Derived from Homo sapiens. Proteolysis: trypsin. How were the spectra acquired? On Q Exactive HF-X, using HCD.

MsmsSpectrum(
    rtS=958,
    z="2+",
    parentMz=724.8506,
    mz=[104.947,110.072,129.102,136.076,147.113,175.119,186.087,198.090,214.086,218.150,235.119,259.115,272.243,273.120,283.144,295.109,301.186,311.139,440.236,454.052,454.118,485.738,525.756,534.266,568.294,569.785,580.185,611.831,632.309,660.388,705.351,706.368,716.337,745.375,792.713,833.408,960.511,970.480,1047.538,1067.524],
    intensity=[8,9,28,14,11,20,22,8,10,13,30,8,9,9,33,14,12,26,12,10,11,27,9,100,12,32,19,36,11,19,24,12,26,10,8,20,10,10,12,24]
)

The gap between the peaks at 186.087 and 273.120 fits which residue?
Difference 87.033, in line with serine (S) (residue mass 87.032).

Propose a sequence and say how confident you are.
ANSESSKDGLNQAK
Confidence: 0.99
Other possibilities: n/a

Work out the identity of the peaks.
y1-H2O 129.102; y1 147.113; b2 186.087; y2 218.150; b3 273.120; y12 2+ 632.309; parent-NH3 2+ 716.337; y7 745.375; y9 960.511; y10 1047.538

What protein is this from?
Wings apart-like protein homolog (WAPL, Q7Z5K2), residues 325 to 338.